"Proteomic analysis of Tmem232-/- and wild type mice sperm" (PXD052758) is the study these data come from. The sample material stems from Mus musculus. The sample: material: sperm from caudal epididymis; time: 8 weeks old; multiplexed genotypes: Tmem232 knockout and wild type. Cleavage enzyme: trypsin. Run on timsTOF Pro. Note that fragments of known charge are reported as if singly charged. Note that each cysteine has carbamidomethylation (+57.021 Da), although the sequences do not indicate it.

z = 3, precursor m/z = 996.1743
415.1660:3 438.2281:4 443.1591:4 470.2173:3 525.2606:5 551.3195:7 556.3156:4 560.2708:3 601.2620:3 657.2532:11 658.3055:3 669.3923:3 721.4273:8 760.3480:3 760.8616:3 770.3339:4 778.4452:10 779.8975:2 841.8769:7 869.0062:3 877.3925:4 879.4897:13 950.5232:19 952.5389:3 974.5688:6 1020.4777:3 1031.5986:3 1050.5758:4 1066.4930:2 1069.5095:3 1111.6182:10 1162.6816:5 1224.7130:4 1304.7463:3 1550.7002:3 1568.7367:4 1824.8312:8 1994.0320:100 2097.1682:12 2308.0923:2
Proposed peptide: DSGPLMPLHYFGFGYAALVATGGIIGYAK
Probability: 90%
Chemical formula: C142H208N32O37S
Calculated mass: 2985.5099 Da
Backbone bonds with an ion: 13 of 28
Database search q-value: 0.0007
Protein: Transmembrane protein 14C (Tmem14c, Q9CQN6)
Position in protein: 4-32
Species: Mus musculus
Neutral mass: 2985.501 Da
Order taken from the database: D1-L5, P7-G12, F13-G14, L18-V19, G23-I24, G26-K29
Assignments:
950.5232,y10+
879.4897,y9+
778.4452,y8+
721.4273,y7+
1824.8312,b17+
551.3195,y5+
841.8769,b15++
1162.6816,y12+
438.2281,y4+
877.3925,b16++
601.2620,b6+
658.3055,b12++
760.3480,b14++
1304.7463,y14+
470.2173,b5+
1031.5986,y11-H2O+